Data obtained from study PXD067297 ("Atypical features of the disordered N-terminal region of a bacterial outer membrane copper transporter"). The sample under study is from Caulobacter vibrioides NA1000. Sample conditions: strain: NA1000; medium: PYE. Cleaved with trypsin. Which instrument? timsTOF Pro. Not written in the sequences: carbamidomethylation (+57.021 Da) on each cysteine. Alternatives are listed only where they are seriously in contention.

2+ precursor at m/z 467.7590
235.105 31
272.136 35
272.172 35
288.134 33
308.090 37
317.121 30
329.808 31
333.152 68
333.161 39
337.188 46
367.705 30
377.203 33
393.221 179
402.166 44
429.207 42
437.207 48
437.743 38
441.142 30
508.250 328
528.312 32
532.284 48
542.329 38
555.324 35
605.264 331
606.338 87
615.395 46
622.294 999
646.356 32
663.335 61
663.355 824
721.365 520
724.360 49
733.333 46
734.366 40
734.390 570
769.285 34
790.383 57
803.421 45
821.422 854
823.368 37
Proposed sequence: ISAGGGVFAR (confident, 99%)
Modifications: none
Elemental formula: C41H67N13O12
Theoretical neutral mass: 933.5032 Da
Share of listed intensity explained: 44%
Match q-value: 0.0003
From protein: NAD-specific glutamate dehydrogenase GdhZ (gdhZ, A0A0H3C571)
Protein's organism: Caulobacter vibrioides
Neutral mass: 933.503 Da
Residues the ladder does not order: G5-V7, F8-R10
Annotation: 393.22 [y3+] | 606.34 [y6+] | 663.36 [y7+] | 734.39 [y8+] | 367.71 [y8++] | 821.42 [y9+] | 532.28 [y5-NH3+] | 803.42 [y9-H2O+]